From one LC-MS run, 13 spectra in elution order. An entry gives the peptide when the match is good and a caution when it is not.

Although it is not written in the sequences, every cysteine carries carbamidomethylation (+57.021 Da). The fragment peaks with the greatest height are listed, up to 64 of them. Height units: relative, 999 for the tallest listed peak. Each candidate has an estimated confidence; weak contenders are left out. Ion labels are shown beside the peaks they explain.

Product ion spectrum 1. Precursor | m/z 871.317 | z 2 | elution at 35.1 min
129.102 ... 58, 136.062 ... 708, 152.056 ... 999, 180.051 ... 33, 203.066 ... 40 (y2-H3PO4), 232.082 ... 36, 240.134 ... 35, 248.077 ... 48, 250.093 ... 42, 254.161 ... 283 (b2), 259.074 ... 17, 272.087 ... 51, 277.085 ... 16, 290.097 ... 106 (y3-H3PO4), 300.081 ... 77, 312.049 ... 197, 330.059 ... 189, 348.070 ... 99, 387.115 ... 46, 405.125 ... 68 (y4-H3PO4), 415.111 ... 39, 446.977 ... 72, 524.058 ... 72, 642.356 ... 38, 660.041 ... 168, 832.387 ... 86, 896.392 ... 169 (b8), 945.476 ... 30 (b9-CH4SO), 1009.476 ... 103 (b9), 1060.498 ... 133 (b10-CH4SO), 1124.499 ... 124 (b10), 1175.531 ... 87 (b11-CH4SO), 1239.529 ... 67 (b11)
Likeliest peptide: RPPPAM[+15.9949]DDLDDDSDS[+79.9663]
Match probability: 0.70
Other contenders: RPPPAM[+15.9949]DDLDDDS[+79.9663]DS (0.25)
Positional isomers that this scan does not fully resolve.
From protein: Prostaglandin E synthase 3 like (Ptges3l, A2A4P5); Measured neutral mass: 1740.619 Da

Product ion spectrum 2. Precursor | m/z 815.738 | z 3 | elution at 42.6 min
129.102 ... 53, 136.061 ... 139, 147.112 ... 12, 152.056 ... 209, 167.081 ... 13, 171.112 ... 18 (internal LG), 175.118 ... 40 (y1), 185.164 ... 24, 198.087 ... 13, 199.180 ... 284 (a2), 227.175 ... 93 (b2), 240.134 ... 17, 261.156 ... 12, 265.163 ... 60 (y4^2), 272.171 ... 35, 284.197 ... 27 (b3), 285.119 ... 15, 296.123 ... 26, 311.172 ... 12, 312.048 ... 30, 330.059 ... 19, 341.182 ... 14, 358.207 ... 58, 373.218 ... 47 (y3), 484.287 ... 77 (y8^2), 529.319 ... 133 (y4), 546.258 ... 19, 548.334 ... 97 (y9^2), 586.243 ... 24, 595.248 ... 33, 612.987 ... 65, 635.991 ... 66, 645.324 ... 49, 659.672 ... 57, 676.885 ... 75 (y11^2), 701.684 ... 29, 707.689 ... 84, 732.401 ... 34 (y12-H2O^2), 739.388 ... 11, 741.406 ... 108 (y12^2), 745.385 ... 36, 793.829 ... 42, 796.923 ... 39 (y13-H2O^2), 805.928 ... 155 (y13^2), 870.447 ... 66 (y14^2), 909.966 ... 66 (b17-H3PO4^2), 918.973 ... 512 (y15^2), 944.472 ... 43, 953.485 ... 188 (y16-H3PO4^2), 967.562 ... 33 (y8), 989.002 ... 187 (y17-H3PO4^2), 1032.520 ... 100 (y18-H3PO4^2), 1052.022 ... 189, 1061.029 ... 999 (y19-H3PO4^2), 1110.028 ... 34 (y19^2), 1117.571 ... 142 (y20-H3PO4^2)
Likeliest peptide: ILGSAS[+79.9663]PEEEQEKPILDRPTR
Match probability: 0.99
Other contenders: none close
Formula: C101H170N29O39P; From protein: SUZ RNA-binding domain-containing (Szrd1, Q6NXN1); Measured neutral mass: 2444.192 Da

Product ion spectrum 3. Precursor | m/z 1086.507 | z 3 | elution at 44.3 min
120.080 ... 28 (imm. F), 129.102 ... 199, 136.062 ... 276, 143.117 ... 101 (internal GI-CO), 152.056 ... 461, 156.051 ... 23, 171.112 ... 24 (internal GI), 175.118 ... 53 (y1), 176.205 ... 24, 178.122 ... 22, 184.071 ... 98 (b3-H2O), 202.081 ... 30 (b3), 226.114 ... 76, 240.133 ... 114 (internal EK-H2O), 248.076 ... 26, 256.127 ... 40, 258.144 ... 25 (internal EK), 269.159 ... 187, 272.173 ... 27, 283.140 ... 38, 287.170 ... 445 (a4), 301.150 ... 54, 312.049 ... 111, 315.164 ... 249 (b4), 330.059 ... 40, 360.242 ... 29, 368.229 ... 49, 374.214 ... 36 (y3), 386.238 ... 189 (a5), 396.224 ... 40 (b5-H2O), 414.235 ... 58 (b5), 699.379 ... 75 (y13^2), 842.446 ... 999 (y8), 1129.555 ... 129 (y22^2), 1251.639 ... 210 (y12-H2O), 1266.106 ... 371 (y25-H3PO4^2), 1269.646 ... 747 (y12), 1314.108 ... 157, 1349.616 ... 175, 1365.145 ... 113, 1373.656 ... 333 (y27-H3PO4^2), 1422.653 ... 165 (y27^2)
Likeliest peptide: GSGIVTNGS[+79.9663]FSSSNAEGVEKPQTTPNGSLQAR
Match probability: 0.55
Other contenders: GSGIVTNGSFSSSNAEGVEKPQTT[+79.9663]PNGSLQAR (0.15)
Positional isomers that this scan does not fully resolve.
Measured neutral mass: 3256.499 Da

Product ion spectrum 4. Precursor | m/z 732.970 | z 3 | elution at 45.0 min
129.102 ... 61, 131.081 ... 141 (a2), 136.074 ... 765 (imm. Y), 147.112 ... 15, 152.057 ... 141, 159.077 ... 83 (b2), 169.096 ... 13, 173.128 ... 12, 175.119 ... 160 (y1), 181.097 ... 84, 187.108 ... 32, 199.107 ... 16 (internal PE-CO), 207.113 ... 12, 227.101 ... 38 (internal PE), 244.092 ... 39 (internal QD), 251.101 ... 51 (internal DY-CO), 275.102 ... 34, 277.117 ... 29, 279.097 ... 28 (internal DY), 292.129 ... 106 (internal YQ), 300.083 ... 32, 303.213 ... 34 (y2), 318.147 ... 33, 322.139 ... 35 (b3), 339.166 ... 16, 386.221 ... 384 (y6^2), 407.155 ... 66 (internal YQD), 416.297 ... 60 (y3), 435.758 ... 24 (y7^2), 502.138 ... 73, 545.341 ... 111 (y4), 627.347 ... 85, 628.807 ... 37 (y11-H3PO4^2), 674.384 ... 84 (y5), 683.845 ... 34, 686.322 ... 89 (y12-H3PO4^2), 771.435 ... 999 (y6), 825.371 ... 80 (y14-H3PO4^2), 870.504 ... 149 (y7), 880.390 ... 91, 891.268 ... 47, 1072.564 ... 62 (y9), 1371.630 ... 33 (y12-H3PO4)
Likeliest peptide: SAYQDYDS[+79.9663]DSDVPEELKR
Match probability: 0.95
Other contenders: none close
Formula: C89H134N23O40P; From protein: Syndetin (Vps50, Q8CI71); Measured neutral mass: 2195.888 Da

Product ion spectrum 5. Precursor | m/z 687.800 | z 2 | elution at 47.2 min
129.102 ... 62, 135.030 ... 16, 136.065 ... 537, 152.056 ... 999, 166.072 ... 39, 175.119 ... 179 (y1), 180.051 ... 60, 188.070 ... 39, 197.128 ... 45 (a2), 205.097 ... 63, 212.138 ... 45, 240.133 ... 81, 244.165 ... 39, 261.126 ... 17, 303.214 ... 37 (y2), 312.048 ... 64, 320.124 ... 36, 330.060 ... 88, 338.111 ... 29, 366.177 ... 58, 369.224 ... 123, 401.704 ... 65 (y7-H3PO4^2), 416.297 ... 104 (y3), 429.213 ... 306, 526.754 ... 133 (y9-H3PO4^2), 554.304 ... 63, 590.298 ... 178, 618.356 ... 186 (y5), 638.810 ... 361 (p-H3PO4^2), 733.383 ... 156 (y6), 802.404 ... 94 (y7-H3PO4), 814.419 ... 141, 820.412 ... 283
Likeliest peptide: [-17.0265]-QLSYS[+79.9663]DSDLKR
Match probability: 0.60
Other contenders: [-17.0265]-QLS[+79.9663]YSDSDLKR (0.35)
Positional isomers that this scan does not fully resolve.
From protein: Protein tyrosine phosphatase domain-containing protein 1 (Ptpdc1, Q6NZK8); Measured neutral mass: 1373.585 Da

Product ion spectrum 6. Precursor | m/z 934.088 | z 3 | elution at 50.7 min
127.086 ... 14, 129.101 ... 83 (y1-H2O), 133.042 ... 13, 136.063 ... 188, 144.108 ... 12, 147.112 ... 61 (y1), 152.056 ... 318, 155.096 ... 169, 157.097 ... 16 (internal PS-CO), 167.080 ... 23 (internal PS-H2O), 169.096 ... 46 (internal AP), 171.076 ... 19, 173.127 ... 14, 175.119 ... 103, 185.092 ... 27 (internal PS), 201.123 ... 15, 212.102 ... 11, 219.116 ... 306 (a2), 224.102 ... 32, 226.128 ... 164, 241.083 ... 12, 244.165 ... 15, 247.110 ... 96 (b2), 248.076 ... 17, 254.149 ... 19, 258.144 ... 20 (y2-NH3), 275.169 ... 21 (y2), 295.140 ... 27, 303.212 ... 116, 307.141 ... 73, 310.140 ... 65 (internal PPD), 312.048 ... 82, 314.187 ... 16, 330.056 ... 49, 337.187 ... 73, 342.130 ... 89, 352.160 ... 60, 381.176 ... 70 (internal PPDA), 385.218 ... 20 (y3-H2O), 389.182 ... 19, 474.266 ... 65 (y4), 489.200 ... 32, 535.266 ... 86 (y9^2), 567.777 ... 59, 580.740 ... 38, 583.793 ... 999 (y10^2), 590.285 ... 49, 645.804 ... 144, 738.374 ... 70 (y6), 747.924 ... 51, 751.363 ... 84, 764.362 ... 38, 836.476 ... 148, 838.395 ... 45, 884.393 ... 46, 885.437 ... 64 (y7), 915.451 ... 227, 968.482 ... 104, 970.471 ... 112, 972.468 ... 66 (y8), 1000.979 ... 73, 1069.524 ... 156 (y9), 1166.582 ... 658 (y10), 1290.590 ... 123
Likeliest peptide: M[+15.9949]VPPDAPSSVSTGS[+79.9663]PQPPSFTYAQQK
Match probability: 0.70
Other contenders: M[+15.9949]VPPDAPSSVS[+79.9663]TGSPQPPSFTYAQQK (0.05); M[+15.9949]VPPDAPSS[+79.9663]VSTGSPQPPSFTYAQQK (0.05)
Positional isomers that this scan does not fully resolve.
Measured neutral mass: 2799.242 Da

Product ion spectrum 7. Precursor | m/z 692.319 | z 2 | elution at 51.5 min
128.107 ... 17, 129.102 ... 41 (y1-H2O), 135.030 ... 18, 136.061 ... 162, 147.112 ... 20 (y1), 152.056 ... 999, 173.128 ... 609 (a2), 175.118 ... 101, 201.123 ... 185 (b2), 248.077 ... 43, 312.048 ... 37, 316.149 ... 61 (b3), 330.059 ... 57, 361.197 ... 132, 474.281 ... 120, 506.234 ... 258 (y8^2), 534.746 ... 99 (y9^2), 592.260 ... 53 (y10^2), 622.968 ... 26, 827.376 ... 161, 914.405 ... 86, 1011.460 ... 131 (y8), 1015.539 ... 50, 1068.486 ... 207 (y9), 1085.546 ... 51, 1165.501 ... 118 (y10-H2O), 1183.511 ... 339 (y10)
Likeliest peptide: SLDGKDAVHS[+79.9663]FK
Match probability: 0.90
Other contenders: none close
Formula: C57H91N16O22P; From protein: Phosphatidic acid-preferring phospholipase A1 variant 2 (Ddhd1, Q2XP45); Measured neutral mass: 1382.623 Da

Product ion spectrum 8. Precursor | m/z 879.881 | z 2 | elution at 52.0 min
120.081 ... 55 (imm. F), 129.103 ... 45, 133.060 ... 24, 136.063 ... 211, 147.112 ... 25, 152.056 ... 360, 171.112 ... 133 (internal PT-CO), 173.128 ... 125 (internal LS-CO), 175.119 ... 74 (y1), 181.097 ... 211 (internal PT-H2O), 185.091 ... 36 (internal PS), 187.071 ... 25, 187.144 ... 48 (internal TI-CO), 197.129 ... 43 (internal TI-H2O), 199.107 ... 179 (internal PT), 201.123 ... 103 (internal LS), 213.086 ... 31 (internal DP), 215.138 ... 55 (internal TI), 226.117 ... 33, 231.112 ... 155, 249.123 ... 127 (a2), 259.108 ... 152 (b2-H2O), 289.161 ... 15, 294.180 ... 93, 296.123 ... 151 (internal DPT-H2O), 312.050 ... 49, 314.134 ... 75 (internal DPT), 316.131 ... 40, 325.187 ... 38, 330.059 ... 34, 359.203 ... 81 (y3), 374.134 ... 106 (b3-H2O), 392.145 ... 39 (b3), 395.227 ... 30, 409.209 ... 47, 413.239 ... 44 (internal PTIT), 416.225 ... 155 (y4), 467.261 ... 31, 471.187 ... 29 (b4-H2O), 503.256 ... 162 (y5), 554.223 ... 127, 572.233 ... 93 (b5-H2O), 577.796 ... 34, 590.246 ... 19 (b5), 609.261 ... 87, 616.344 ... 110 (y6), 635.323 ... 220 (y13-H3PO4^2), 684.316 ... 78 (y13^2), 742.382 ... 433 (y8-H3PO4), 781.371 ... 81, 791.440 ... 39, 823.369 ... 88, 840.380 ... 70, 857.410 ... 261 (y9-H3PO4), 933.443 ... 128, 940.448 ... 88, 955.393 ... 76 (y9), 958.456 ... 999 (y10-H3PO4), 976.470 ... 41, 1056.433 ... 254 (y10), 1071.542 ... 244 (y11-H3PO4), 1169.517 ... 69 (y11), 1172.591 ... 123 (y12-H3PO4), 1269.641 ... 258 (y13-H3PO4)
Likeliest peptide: EFDPTITDGS[+79.9663]LSGPSR
Match probability: 0.99
Other contenders: none close
Formula: C71H112N19O31P; From protein: Caldesmon 1 (Cald1, E9QA15); Measured neutral mass: 1757.747 Da

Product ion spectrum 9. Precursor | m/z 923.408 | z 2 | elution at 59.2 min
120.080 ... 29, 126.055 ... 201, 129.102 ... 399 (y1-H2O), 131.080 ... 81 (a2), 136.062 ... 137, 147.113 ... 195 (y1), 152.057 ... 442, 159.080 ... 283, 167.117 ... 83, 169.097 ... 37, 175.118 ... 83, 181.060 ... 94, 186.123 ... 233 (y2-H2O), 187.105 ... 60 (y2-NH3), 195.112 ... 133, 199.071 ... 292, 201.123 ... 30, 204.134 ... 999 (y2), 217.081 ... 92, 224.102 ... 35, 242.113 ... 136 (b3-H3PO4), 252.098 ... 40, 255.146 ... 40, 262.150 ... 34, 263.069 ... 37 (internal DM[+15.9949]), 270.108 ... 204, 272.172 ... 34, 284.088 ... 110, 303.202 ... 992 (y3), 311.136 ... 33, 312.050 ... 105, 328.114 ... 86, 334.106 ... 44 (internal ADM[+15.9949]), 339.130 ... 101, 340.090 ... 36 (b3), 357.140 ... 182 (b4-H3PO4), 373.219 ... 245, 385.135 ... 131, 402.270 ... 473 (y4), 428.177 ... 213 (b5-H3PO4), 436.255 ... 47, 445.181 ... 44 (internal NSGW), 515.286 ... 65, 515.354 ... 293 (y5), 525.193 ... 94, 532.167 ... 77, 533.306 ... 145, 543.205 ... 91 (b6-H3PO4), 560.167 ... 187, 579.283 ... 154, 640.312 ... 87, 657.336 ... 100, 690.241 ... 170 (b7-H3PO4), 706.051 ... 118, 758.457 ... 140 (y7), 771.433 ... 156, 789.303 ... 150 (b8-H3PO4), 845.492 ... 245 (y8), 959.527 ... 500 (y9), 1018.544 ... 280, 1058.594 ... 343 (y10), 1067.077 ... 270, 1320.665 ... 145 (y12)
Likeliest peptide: SAT[+79.9663]DADM[+15.9949]VNSGWLVVGK
Match probability: 0.70
Other contenders: S[+79.9663]ATDADM[+15.9949]VNSGWLVVGK (0.25)
Positional isomers that this scan does not fully resolve.
From protein: Golgi-specific brefeldin A-resistance guanine nucleotide exchange factor 1 (Gbf1, Q6DFZ1); Measured neutral mass: 1844.801 Da

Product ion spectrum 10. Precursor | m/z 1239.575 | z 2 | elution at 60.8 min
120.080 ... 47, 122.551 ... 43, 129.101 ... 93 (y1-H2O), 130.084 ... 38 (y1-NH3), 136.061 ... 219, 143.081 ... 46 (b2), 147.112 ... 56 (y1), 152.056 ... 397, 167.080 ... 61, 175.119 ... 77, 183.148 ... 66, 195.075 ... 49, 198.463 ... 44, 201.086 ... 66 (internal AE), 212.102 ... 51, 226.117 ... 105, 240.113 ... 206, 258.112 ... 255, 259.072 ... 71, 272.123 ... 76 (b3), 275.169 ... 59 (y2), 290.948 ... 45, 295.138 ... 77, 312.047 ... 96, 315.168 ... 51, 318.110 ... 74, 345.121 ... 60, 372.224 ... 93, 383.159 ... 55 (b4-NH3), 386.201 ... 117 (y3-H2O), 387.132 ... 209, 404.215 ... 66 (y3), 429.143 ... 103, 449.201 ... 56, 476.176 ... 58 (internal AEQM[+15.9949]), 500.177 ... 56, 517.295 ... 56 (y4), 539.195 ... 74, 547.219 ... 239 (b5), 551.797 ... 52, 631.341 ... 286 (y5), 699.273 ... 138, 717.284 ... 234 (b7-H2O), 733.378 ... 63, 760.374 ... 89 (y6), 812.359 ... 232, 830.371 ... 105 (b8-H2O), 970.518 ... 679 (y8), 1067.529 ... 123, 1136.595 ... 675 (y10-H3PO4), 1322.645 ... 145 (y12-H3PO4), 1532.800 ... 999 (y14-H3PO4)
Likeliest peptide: AAEQM[+15.9949]STLPIDAPS[+79.9663]PLENLEQK
Match probability: 0.99
Other contenders: none close
Formula: C102H169N26O41PS; From protein: Microtubule-associated protein 4 (Map4, P27546); Measured neutral mass: 2477.135 Da

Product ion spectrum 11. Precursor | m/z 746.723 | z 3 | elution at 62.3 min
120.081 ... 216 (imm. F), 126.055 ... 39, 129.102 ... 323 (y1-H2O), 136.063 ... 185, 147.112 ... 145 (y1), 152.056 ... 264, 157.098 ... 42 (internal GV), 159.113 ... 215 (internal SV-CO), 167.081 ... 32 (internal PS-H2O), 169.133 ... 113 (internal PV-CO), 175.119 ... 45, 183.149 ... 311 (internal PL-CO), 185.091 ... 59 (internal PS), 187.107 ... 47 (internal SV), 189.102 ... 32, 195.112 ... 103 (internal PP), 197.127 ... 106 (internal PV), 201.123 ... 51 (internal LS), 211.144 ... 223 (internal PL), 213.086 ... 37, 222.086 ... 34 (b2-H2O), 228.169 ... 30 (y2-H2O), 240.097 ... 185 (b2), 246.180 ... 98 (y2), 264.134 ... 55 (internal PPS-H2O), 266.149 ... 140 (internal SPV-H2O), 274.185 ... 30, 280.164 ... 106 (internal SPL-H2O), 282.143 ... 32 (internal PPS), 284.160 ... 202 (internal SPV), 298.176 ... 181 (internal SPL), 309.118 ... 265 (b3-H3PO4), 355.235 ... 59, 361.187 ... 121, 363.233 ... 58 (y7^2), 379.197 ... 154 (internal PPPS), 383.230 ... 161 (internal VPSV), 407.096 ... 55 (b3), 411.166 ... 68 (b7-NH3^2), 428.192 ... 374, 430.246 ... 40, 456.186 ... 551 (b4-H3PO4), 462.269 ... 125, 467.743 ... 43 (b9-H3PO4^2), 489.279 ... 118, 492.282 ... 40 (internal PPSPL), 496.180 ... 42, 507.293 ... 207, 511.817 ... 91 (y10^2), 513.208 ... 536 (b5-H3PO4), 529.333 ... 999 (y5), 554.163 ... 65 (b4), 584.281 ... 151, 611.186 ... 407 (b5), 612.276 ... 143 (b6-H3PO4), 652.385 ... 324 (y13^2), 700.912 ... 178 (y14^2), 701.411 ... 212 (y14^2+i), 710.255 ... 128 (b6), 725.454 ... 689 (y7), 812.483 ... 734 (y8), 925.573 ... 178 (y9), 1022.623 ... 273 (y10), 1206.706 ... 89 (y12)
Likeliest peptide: [-17.0265]-QQS[+79.9663]FGVKPPPSPLSPVPSVVK
Match probability: 0.99
Other contenders: none close
Formula: C101H161N24O31P; From protein: Ras association (RalGDS/AF-6) and pleckstrin homology domains 1 (Raph1, F2Z3U3); Measured neutral mass: 2237.147 Da

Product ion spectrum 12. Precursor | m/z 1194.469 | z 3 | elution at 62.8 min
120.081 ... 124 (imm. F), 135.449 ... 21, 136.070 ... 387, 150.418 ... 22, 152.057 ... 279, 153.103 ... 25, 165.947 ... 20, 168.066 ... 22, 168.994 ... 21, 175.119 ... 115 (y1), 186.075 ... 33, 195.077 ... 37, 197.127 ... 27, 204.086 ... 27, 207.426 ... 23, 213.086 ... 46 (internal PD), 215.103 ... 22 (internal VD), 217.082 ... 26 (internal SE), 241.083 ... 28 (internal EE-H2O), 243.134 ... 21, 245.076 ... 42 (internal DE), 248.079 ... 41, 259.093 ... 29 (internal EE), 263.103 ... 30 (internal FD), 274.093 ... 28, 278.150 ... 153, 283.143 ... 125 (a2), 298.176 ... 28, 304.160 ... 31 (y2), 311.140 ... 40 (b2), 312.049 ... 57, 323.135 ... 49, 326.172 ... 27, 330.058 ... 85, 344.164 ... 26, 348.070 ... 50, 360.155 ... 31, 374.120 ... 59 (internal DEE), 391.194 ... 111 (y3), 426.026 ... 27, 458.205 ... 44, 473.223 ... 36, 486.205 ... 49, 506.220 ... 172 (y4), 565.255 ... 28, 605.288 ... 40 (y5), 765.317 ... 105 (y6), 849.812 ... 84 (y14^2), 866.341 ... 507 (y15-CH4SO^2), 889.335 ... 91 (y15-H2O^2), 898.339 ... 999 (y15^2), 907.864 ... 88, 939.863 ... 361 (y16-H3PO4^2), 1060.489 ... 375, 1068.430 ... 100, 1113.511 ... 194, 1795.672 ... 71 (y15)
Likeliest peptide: YFDEEFTAQM[+15.9949]ITIT[+79.9663]PPDQDDSM[+15.9949]ECVDSER
Match probability: 0.80
Other contenders: YFDEEFT[+79.9663]AQM[+15.9949]ITITPPDQDDSM[+15.9949]ECVDSER (0.05)
Positional isomers that this scan does not fully resolve.
From protein: RAC-alpha serine/threonine-protein kinase (Akt1, P31750); Measured neutral mass: 3580.385 Da

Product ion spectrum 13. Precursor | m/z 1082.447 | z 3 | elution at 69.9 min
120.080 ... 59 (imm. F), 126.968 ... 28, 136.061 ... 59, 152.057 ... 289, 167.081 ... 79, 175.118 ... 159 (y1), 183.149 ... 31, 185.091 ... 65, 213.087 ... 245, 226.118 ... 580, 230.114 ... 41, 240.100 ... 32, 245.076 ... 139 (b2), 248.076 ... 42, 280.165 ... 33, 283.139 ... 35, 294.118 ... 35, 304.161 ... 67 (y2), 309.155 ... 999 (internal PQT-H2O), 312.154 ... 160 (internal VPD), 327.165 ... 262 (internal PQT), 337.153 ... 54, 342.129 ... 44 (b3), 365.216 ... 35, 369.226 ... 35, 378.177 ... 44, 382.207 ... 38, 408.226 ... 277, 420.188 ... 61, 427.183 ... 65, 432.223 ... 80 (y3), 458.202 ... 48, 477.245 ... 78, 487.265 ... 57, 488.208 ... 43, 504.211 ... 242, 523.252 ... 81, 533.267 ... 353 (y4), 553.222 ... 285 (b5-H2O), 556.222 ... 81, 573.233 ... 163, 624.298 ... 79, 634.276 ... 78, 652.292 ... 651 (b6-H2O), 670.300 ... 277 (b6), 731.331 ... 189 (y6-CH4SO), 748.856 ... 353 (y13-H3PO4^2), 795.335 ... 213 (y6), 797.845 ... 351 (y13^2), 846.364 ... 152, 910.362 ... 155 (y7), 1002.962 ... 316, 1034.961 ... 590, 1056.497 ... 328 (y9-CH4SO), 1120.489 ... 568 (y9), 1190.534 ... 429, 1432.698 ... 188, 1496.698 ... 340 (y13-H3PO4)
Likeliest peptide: DEPQTVPDVPS[+79.9663]FGDSPPLS[+79.9663]PIDM[+15.9949]DTQER
Match probability: 0.45
Other contenders: DEPQTVPDVPSFGDS[+79.9663]PPLS[+79.9663]PIDM[+15.9949]DTQER (0.35); DEPQT[+79.9663]VPDVPSFGDSPPLS[+79.9663]PIDM[+15.9949]DTQER (0.05)
Positional isomers that this scan does not fully resolve.
From protein: Transcription factor JunD (Jund, P15066); Measured neutral mass: 3244.319 Da

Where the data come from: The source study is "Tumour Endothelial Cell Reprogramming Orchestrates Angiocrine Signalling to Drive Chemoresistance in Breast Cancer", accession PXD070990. The sample originates from Mus musculus. The study asks how doxorubicin-induced reprogramming of tumour endothelial cells alters angiocrine signalling and promotes chemoresistance in the MMTV-PyMT mouse breast cancer model. For phosphoproteomics, MMTV-PyMT tumour-derived cancer cells were primed with conditioned media from tumour endothelial cells treated with vehicle or doxorubicin, then treated with vehicle (PBS) or doxorubicin for 45 minutes or 2 days. Cells lysed in 8 M urea, reduced, alkylated, trypsin-bead digested, C18 desalted; phosphopeptides enriched with TiO2; label-free LC-MS/MS on Q Exactive, Mascot search, Pescal quantification. The sample: strain: MMTV-PyMT tumour-derived cancer cells; material: cultured tumour epithelial cells; time: 2 days; extract: phosphopeptides (TiO2 enrichment). Enzymatic digestion was performed using trypsin. The instrument was Q Exactive.